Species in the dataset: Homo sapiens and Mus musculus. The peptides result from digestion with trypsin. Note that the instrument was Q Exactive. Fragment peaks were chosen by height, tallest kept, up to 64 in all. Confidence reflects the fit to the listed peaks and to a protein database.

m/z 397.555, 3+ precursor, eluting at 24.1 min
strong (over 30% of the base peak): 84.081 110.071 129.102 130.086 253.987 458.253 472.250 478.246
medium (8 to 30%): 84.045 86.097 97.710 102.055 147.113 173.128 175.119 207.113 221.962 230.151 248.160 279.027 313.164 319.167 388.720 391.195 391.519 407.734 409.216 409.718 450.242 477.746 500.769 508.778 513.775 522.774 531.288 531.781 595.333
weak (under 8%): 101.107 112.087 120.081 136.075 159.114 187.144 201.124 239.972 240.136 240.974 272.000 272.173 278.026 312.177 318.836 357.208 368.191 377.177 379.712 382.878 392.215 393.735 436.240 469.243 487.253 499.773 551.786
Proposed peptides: {"SLRRAETETK": "99%"}
PTMs: none; Formula: C48H87N17O18; Theoretical neutral mass: 1189.6415 Da; Explained intensity: 49%; Cleavages seen: 5 of 9; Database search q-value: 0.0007; Residues whose order the peaks leave open: S1-L2, R3-E6
Marked peaks:
129.102 → y1-H2O
84.081 → immonium K-NH3
472.250 → b8 2+
478.246 → y4
130.086 → y1-NH3
147.113 → y1
248.160 → y2
173.128 → a2
522.774 → b9 2+
84.045 → immonium E-H2O
102.055 → immonium E
86.097 → immonium L/I
513.775 → b9-H2O 2+
407.734 → b7 2+
230.151 → y2-H2O
357.208 → b6 2+
201.124 → b2
101.107 → immonium K
112.087 → immonium R-NH3
487.253 → y8-NH3 2+